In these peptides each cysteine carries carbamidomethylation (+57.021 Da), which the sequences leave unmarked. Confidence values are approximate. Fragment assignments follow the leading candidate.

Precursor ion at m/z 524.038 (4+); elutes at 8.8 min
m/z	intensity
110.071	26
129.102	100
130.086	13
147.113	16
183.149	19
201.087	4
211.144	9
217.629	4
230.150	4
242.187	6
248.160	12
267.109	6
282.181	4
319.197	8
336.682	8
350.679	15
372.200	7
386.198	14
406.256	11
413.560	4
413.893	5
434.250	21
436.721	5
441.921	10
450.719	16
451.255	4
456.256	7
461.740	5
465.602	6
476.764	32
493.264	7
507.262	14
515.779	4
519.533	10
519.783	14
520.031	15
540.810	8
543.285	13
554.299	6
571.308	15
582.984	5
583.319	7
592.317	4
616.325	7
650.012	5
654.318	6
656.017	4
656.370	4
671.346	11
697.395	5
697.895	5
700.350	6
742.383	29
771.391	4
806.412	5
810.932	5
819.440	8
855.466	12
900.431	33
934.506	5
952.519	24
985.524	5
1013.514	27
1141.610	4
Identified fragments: -
Shortlist: unknown

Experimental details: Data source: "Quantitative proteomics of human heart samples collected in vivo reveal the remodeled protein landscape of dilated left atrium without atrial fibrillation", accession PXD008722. Organism of origin: Homo sapiens. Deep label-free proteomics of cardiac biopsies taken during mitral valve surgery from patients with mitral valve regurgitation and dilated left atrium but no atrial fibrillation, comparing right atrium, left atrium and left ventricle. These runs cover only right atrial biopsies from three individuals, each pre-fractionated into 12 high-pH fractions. Conditions of this sample: material: right atrium biopsy; clinical group: mitral valve regurgitation; fraction: 6. The proteins were cleaved with trypsin. These are HCD spectra acquired on Q Exactive.